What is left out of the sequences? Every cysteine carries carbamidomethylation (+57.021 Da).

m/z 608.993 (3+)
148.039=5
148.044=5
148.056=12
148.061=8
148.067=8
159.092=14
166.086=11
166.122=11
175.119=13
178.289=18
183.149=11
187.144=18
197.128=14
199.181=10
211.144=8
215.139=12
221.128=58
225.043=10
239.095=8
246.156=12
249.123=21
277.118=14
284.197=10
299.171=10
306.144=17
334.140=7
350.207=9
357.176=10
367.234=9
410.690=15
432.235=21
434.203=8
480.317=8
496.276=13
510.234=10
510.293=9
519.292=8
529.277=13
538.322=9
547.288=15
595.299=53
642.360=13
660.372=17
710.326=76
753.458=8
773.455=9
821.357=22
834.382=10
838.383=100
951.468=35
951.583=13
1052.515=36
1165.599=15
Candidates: {"TFQGLILTLQDYWAR": 0.99}
Elemental formula: C86H129N21O23; Monoisotopic mass: 1823.9570 Da; Backbone bonds with an ion: 12 of 14; Source protein: Glycine--tRNA ligase alpha subunit (glyQ, P67026); Protein's organism: Escherichia coli; Measured neutral mass: 1823.957 Da; Residues whose order the peaks leave open: T1-F2, Q3-G4
Identified fragments:
148.039=5 "unassigned"
148.044=5 "unassigned"
148.056=12 "unassigned"
148.061=8 "unassigned"
148.067=8 "unassigned"
159.092=14 "imm W"
166.086=11 "unassigned"
166.122=11 "unassigned"
175.119=13 "y1"
178.289=18 "unassigned"
183.149=11 "unassigned"
187.144=18 "int. LT-CO"
197.128=14 "int. LT-H2O"
199.181=10 "unassigned"
211.144=8 "unassigned"
215.139=12 "int. LT"
221.128=58 "a2"
225.043=10 "unassigned"
239.095=8 "unassigned"
246.156=12 "y2"
249.123=21 "b2"
277.118=14 "unassigned"
284.197=10 "int. GLI"
299.171=10 "int. QGL"
306.144=17 "unassigned"
334.140=7 "unassigned"
350.207=9 "unassigned"
357.176=10 "int. LQD"
367.234=9 "unassigned"
410.690=15 "y6-H2O++"
432.235=21 "y3"
434.203=8 "b4"
480.317=8 "unassigned"
496.276=13 "unassigned"
510.234=10 "unassigned"
510.293=9 "unassigned"
519.292=8 "a5"
529.277=13 "b5-H2O"
538.322=9 "unassigned"
547.288=15 "b5"
595.299=53 "y4"
642.360=13 "b6-H2O"
660.372=17 "b6"
710.326=76 "y5"
753.458=8 "unassigned"
773.455=9 "b7"
821.357=22 "y6-NH3"
834.382=10 "unassigned"
838.383=100 "y6"
951.468=35 "y7"
951.583=13 "unassigned"
1052.515=36 "y8"
1165.599=15 "y9"

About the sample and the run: Sample species: Escherichia coli. The sample: run type: fraction series; strain: K12; material: affinity pull-down eluate from cell lysate; genotype: SPA-tagged yacL; treatment: anti-FLAG pull-down, bait YacL; extract: sulfo-SDA crosslinked tryptic peptides, peptide size exclusion fraction; fraction: SEC fraction 09. Digestion was done with trypsin. Instrument: Orbitrap Fusion Lumos.